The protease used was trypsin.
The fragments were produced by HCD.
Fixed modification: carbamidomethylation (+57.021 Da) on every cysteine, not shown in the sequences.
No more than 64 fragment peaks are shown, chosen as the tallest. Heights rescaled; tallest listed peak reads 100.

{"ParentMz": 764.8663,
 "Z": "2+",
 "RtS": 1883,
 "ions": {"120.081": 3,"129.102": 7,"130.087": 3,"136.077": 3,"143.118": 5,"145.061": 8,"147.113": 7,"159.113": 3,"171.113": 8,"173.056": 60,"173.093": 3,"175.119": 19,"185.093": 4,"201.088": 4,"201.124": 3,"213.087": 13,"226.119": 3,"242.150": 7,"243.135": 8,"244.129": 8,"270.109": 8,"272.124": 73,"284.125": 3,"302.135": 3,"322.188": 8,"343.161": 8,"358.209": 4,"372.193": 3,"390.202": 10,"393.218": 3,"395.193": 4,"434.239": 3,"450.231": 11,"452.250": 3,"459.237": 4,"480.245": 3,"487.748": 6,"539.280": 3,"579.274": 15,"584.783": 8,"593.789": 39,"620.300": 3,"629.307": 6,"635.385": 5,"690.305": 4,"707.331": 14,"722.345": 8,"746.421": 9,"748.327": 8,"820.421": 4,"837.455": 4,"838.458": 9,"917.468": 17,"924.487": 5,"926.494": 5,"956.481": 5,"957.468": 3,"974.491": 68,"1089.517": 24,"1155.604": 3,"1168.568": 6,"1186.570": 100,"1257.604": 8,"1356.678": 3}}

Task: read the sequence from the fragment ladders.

The precursor appears at m/z 764.8663 with charge 2+; its neutral mass is 1527.718 Da.

From the C-terminus, the y series, with water plus one proton (19.018) as its origin:
y1 175.119: +156.101 = R
y(n) 450.231: +275.112 = a gap that could be F + Q, or K + M(+15.99), or M(+15.99) + Q
y(n) 579.274: +129.043 = E
y(n) 707.331: +128.057 = Q
y(n) 820.421: +113.090 = L/I
y(n) 917.468: +97.047 = P
y(n) 974.491: +57.023 = G
y(n) 1089.517: +115.026 = D
y(n) 1186.570: +97.053 = P
y(n) 1257.604: +71.034 = A
y(n) 1356.678: +99.074 = V
Interval from the last y ion to the full peptide (MH+): 172.05 = a gap that could be D + G

b ions in order from the N-terminus, measured from a proton (1.007):
b(n) 173.056: +172.049 = a gap that could be D + G
b(n) 272.124: +99.068 = V
b(n) 343.161: +71.037 = A

From these steps alone: [172.049 Da]VAPDGPLQE[275.112 Da]R. L stands for leucine or isoleucine, which have the same mass.

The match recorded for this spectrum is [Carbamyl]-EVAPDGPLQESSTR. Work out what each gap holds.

172.049: [Carbamyl]-E, 172.048 by calculation
275.112: SST, 275.112 by calculation
The peptide's calculated mass is 1527.717 Da.

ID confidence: 99%
Assigned peaks: 143.118: int. VA-CO | 145.061: a1 | 171.113: int. VA | 173.056: b1 | 175.119: y1 | 185.093: int. PD-CO | 213.087: int. PD | 242.150: int. LQ | 244.129: a2 | 270.109: int. PDG | 272.124: b2 | 284.125: int. APD | 343.161: b3 | 450.231: y4 | 459.237: y8++ | 480.245: int. PDGPL | 487.748: y9++ | 579.274: y5 | 584.783: y11-H2O++ | 593.789: y11++ | 620.300: y12-H2O++ | 629.307: y12++ | 690.305: y6-NH3 | 707.331: y6 | 820.421: y7 | 917.468: y8 | 956.481: y9-H2O | 957.468: y9-NH3 | 974.491: y9 | 1089.517: y10 | 1168.568: y11-H2O | 1186.570: y11 | 1257.604: y12 | 1356.678: y13